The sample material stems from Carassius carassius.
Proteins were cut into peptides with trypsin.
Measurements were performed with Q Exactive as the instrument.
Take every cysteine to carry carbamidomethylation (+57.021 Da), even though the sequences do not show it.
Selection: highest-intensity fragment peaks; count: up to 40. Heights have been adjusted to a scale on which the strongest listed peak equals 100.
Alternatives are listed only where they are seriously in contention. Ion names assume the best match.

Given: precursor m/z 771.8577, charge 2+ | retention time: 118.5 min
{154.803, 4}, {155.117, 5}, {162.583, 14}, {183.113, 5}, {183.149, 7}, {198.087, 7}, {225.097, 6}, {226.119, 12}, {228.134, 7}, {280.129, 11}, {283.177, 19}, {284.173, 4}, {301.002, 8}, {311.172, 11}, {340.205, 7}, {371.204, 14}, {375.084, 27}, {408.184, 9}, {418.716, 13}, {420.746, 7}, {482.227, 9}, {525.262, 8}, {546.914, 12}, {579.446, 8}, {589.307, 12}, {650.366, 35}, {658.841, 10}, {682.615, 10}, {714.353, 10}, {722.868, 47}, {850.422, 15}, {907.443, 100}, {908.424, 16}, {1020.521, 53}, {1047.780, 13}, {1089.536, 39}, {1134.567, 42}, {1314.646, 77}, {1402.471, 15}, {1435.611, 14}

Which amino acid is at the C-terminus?
The residue is lysine (K).

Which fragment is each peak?
198.087 b3-H3PO4, 225.097 SH internal, 228.134 LN internal, 284.173 y2, 311.172 b4-H3PO4, 371.204 y3, 589.307 y5, 658.841 y12-H3PO4 2+, 722.868 p-H3PO4 2+, 850.422 y7, 907.443 y8, 1020.521 y9, 1134.567 y10

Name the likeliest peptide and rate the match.
1. AGS(ph)LNLGNFFASHK (99%)

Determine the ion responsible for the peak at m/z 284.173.
m/z 284.173 corresponds to y2, i.e. the last 2 residues (HK), charge 1+.

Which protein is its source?
Peptidyl-glycine alpha-amidating monooxygenase B-like isoform X1 (LOC113109552, A0A6P6Q600, Carassius auratus), residues 940 to 953 (not unique: other genes encoding it, 2).